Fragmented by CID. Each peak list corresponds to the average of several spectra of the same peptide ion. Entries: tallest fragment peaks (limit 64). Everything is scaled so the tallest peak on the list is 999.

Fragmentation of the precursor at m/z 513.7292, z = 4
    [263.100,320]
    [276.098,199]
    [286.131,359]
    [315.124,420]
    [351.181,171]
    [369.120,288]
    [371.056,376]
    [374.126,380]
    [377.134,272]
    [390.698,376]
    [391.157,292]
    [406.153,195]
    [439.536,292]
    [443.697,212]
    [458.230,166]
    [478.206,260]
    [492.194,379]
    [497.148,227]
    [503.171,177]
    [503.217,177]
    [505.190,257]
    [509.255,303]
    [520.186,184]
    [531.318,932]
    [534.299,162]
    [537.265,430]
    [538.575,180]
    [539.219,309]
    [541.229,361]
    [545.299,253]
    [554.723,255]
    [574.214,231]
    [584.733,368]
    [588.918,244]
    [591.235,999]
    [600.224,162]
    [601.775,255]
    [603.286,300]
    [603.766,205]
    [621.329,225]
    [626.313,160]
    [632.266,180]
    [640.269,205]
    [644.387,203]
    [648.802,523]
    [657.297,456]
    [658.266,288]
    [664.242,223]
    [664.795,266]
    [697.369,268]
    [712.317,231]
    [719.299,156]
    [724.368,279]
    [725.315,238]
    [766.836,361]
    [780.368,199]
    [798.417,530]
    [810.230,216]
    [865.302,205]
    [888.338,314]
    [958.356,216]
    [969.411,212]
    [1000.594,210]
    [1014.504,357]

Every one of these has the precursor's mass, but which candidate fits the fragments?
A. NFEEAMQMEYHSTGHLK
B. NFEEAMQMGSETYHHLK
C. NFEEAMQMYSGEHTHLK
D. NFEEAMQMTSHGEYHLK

B; NFEEAMQMGSETYHHLK. The b and y ions that match come to 6 for A, 10 for B, 6 for C and 6 for D.

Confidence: 99%
Identified fragments:
m/z 276.098: internal MGS
m/z 374.126: b3-NH3
m/z 390.698: y6-H2O^2
m/z 391.157: b3
m/z 406.153: internal FEE
m/z 492.194: a4
m/z 503.171: b4-NH3
m/z 520.186: b4
m/z 534.299: y4
m/z 574.214: b5-NH3
m/z 591.235: b5
m/z 601.775: y10^2
m/z 657.297: y11-NH3^2
m/z 697.369: y5
m/z 766.836: y13^2
m/z 798.417: y6
m/z 888.338: b15-NH3^2
m/z 969.411: y16^2
m/z 1014.504: y8